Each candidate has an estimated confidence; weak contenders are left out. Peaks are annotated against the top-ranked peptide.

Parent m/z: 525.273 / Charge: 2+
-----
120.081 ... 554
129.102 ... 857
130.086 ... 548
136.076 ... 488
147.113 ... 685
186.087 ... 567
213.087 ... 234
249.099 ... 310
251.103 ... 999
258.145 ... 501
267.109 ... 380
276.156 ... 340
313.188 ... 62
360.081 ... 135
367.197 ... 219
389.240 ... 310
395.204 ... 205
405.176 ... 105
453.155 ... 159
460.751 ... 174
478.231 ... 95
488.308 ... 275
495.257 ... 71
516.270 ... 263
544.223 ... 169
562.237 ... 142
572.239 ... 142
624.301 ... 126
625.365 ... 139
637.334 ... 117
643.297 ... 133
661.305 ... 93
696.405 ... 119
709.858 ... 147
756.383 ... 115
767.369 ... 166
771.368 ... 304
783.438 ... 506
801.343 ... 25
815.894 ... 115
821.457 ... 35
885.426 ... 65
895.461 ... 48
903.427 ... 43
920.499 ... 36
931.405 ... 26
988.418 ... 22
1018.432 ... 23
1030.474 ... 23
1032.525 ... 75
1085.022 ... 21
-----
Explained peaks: y1-H2O = 129.102, y1-NH3 = 130.086, y1 = 147.113, b2-H2O = 249.099, y2-H2O = 258.145, b2 = 267.109, y2 = 276.156, y5++ = 313.188, y3 = 389.240, internal SAHV = 395.204, y8++ = 460.751, y4 = 488.308, precursor-H2O++ = 516.270, b5-H2O = 544.223, b5 = 562.237, y5 = 625.365, b6-H2O = 643.297, b6 = 661.305, y6 = 696.405, b7-H2O = 756.383, y7 = 783.438, b8-H2O = 885.426, b8 = 903.427, y8 = 920.499
Interpretation: EHSAHVLEK (confidence 0.99)
Modified residues: none; Formula: C45H72N14O15; Intensity explained: 56%; Bonds covered: 8 of 8; Protein: Poly [ADP-ribose] polymerase 1 (PARP1, P09874)

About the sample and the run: The material is from Homo sapiens. Proteins were digested with trypsin. The instrument was Orbitrap Exploris 480, and the fragmentation method was HCD.